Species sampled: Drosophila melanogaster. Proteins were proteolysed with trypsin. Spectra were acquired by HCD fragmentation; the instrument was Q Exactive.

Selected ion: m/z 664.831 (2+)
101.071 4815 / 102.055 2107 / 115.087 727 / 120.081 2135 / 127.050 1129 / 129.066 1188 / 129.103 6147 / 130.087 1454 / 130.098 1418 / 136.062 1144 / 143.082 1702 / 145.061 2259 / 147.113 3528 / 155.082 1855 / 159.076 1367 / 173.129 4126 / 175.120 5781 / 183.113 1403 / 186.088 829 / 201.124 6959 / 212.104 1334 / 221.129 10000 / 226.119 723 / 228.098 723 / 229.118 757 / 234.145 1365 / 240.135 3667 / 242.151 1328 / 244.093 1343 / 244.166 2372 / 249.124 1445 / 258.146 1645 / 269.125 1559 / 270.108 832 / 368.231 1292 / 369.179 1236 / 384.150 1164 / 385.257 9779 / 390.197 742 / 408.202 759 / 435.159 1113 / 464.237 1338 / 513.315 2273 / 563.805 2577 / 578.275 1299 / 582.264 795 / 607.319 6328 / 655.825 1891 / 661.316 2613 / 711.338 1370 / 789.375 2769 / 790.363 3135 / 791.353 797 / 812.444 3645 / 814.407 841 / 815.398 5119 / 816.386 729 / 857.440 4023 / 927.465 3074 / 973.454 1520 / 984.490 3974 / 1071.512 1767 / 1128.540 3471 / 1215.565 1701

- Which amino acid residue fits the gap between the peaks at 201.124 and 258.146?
  The match is glycine (G): gap 57.022, residue mass 57.021.

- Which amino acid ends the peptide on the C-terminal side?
  R, arginine.

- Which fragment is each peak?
  y1 (175.12), y3 (385.26), y4 (513.32), y7 (812.44), y8 (927.47), y8^2 (464.24), y9 (984.49), y10 (1071.51), y11 (1128.54), y12 (1215.57), b2 (201.12), b3 (258.15), y3-17 (368.23), b2-18 (183.11), b3-18 (240.14), a2 (173.13), parent-18^2 (655.83), immonium Q (101.07)

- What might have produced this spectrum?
  LSGSGN[Deamidated]GNQQPLR - near certain, 99%

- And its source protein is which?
  Proteasome-associated protein ECM29 homolog (CG8858, Q9V677), residues 1839 to 1851.

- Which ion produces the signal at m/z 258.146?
  The peak at m/z 258.146 is assigned to b3, which represents the first 3 residues (LSG), charge 1+.

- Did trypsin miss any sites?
  It has none.

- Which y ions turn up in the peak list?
  y1, y3, y4, y7, y8, y9, y10, y11 and y12.